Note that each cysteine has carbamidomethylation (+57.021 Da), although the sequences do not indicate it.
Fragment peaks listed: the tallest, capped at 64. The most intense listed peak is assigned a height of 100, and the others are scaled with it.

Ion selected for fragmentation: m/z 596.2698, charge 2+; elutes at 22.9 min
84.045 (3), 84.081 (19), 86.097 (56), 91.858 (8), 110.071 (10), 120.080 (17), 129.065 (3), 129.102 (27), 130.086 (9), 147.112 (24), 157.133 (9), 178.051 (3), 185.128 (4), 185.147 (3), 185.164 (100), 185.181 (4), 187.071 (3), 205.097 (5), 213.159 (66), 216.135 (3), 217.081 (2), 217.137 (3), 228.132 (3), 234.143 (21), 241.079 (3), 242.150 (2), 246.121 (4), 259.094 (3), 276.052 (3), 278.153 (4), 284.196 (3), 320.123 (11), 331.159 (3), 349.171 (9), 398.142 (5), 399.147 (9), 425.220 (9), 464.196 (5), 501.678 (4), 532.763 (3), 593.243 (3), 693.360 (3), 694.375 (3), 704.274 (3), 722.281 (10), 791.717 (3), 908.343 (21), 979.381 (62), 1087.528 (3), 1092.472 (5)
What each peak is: immonium E-H2O at 84.045 | immonium K-NH3 at 84.081 | immonium L/I at 86.097 | int. AG at 129.065 | y1-H2O at 129.102 | y1-NH3 at 130.086 | y1 at 147.112 | int. LA-CO at 157.133 | int. LA at 185.128 | a2 at 185.164 | int. GE at 187.071 | b2 at 213.159 | y2-H2O at 216.135 | y2 at 234.143 | int. LAG at 242.150 | int. EE at 259.094 | b3 at 284.196 | y3-H2O at 331.159 | y3 at 349.171 | y4 at 464.196 | y5 at 593.243 | y6-H2O at 704.274 | y6 at 722.281 | y8 at 908.343 | y9 at 979.381 | y10 at 1092.472
Proposed peptides: {"VLAGEEEDDSK": "99%"}
Elemental formula: C48H78N12O23
Theoretical neutral mass: 1190.5303 Da
Intensity explained: 79%
Backbone bonds with an ion: 9 of 10
Protein: Calcium/calmodulin-dependent protein kinase II (CMK2, P22517)
Location: 424-434
Order not shown by the fragments: G4-E5

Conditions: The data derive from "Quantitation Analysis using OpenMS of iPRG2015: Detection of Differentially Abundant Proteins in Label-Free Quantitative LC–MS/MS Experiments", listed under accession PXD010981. The material is from Saccharomyces cerevisiae. Conditions of this sample: strain: S288c (ATCC 204508); material: tryptic digest of whole cells with spiked-in protein digests; spike-in mixture: sample 1. The enzyme used for digestion was trypsin. These are HCD spectra acquired on Q Exactive.